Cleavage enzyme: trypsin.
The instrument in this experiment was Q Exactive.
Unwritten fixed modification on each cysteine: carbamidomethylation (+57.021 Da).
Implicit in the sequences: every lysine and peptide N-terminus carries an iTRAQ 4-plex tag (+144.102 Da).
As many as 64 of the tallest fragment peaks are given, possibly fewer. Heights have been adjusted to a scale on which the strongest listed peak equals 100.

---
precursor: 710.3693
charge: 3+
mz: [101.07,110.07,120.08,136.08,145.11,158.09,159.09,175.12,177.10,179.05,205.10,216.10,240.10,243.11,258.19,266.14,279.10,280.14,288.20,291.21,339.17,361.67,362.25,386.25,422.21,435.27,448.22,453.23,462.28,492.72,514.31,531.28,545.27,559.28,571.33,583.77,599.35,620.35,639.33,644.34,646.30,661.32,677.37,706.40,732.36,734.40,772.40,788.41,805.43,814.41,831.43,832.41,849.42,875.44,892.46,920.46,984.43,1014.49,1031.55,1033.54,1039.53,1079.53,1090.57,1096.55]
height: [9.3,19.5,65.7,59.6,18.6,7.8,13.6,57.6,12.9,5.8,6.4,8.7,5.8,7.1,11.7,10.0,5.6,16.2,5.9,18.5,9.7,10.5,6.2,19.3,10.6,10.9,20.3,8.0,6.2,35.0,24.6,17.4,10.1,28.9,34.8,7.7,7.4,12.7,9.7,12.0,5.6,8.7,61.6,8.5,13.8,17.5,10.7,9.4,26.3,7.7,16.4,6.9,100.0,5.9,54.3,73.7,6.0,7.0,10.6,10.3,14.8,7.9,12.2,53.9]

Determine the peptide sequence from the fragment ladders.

The neutral mass of the precursor (m/z 710.3693, 3+) is 2128.086 Da.

Starting from water plus a proton (19.018), the y series reads from the C-terminus:
y1 175.12: +156.10 = R
y2 288.20: +113.08 = L/I
y3 435.27: +147.07 = F
y5 620.35: +185.08 = a gap that fits A + N, or G + Q (order open)
y6 677.37: +57.02 = G
y7 805.43: +128.06 = Q
y8 892.46: +87.03 = S
y9 1039.53: +147.07 = F
y10 1096.55: +57.02 = G
The whole peptide (MH+) lies 1032.54 above the last y ion, matching a stretch of undetermined residues

b ions read from the N-terminal end; the starting point is a proton (1.007):
b1 258.19: +257.18 = L/I with the terminal +144.10
b2 386.25: +128.06 = Q
b3 514.31: +128.06 = Q
b4 571.33: +57.02 = G
b5 734.40: +163.07 = Y
b6 849.42: +115.02 = perhaps D
b7 920.46: +71.04 = A
b8 1033.54: +113.08 = L/I
b9 1090.57: +57.03 = G

Together the steps give LQQGY<gap 115.02>ALGFSQG<gap 185.08>FLR, with each open stretch written as its mass. Mass does not tell L from I, so L stands for either.

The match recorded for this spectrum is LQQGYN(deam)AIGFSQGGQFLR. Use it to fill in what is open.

Gap 115.02 -> N(deam) (115.027)
Gap 185.08 -> GQ (185.080)
The peptide's calculated mass is 2128.082 Da.

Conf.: 99%
Assignments:
101.07 → immonium Q
120.08 → immonium F
136.08 → immonium Y
145.11 → cleaved tag
158.09 → y1-NH3
175.12 → y1
177.10 → int(GF-CO)
205.10 → int(GF)
216.10 → int(SQ)
243.11 → int(QGG)
258.19 → b1
279.10 → int(YN(deam))
288.20 → y2
386.25 → b2
435.27 → y3
514.31 → b3
571.33 → b4
620.35 → y5
677.37 → y6
706.40 → a5
734.40 → b5
788.41 → y7-NH3
805.43 → y7
849.42 → b6
875.44 → y8-NH3
892.46 → y8
920.46 → b7
1033.54 → b8
1039.53 → y9
1079.53 → y10-NH3
1090.57 → b9
1096.55 → y10